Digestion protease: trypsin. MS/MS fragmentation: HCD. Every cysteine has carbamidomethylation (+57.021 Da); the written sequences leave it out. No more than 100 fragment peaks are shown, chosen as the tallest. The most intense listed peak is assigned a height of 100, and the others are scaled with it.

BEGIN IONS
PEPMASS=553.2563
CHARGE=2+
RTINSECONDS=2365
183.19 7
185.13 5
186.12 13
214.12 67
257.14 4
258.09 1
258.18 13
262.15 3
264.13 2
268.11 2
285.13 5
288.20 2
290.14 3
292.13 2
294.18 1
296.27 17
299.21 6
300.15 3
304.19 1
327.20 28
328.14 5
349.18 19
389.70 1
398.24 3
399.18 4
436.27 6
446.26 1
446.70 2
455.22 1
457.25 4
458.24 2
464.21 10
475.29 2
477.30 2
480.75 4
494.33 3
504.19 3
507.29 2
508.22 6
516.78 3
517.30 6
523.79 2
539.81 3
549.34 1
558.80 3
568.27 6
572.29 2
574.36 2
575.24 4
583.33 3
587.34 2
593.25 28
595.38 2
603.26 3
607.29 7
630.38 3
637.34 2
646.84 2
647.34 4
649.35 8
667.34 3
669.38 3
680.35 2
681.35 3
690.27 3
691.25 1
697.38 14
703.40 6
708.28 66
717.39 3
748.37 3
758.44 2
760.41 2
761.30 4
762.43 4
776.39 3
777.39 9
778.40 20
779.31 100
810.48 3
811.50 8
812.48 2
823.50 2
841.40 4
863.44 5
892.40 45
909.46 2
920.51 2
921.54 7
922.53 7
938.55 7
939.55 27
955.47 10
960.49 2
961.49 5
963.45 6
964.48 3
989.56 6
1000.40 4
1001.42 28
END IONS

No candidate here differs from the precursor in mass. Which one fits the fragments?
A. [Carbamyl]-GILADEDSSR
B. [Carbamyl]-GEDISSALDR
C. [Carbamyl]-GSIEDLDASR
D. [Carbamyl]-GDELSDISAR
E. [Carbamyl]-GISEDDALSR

Which one? A, [Carbamyl]-GILADEDSSR. The counts of b and y ions that match are 11 for A, 1 for B, 1 for C, 0 for D and 4 for E.

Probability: 0.99
Annotated peaks: 185.13 internal LA, 186.12 a2, 214.12 b2, 262.15 y2, 299.21 a3, 300.15 internal LAD, 327.20 b3, 349.18 y3, 398.24 b4, 446.70 y8²⁺, 464.21 y4, 575.24 y5-H2O, 593.25 y5, 690.27 y6-H2O, 691.25 y6-NH3, 708.28 y6, 761.30 y7-H2O, 779.31 y7, 892.40 y8